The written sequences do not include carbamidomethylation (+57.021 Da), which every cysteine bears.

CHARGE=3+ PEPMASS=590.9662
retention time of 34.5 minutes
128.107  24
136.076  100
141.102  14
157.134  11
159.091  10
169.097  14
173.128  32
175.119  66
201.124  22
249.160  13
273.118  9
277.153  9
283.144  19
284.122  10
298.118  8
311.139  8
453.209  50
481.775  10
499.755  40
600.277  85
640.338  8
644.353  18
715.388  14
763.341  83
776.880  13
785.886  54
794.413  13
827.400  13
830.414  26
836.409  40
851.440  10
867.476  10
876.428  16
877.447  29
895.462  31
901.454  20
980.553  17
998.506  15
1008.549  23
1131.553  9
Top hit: VTGPREPGTLYFYDR
Est. probability: 0.99
Chemical formula: C81H119N21O24; Theoretical neutral mass: 1769.8737 Da; Error: +1.7 ppm; Matched intensity: 76%; Organism: Caulobacter vibrioides; Observed mass: 1769.877 Da; Order not fixed by the main ion series: G3-E6, P7-G8, Y13-D14
Ion assignments: 136.076 = Imm-Y; 173.128 = a2; 175.119 = y1; 201.124 = b2; 249.160 = int(LY-CO); 273.118 = y2-NH3; 277.153 = int(LY); 283.144 = int(YF-CO); 284.122 = int(EPG); 311.139 = int(YF); 453.209 = y3; 600.277 = y4; 640.338 = b6; 763.341 = y5; 776.880 = y13-H2O 2+; 785.886 = y13 2+; 794.413 = b8; 827.400 = y14-H2O 2+; 836.409 = y14 2+; 876.428 = y6; 877.447 = b9-H2O; 895.462 = b9; 980.553 = a10; 1008.549 = b10; 1131.553 = y9

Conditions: Organism: Caulobacter vibrioides. Sample conditions: strain: NA1000 derivative; material: cells; extract: anti-FLAG co-immunoprecipitation after formaldehyde crosslinking. Digestion of the proteins employed trypsin. MS instrument: Q Exactive Plus | fragmentation: HCD.